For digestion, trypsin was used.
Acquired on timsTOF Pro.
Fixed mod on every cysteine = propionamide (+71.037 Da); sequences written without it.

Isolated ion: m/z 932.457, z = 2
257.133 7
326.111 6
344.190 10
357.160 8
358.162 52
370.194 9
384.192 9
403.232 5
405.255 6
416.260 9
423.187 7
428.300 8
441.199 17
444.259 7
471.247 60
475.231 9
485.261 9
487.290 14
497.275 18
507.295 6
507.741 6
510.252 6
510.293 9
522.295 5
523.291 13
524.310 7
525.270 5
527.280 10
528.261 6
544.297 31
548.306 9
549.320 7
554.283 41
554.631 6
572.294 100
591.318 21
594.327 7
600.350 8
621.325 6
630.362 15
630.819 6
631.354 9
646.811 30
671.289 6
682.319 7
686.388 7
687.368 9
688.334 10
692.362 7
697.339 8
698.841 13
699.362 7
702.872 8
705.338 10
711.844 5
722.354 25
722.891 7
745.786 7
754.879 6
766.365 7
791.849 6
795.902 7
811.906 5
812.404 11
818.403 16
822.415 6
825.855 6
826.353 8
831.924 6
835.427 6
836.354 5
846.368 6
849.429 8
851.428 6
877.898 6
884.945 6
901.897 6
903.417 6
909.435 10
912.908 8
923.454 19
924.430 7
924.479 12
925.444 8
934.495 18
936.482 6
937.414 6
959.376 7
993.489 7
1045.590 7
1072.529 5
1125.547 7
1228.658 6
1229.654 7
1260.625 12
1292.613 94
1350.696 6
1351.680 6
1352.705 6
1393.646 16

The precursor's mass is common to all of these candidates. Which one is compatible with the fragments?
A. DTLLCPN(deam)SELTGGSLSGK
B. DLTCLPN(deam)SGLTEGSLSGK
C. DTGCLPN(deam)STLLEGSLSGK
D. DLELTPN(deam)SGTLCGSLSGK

The peptide is DLELTPN(deam)SGTLCGSLSGK (D). Series b and y, matched ions: 1 for A, 2 for B, 2 for C and 13 for D.

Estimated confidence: probable, 95%
Annotated peaks: 572.294 (b5); 1292.613 (y13); 471.247 (b4); 358.162 (b3); 554.283 (b5-H2O); 544.297 (a5); 646.811 (y13++); 722.354 (y7); 923.454 (prec-H2O++); 818.403 (y16++); 1393.646 (y14); 688.334 (y14-H2O++); 548.306 (y6); 697.339 (y14++); 1125.547 (b11-NH3); 766.365 (b7-H2O); 993.489 (y10); 936.482 (y9); 835.427 (y8)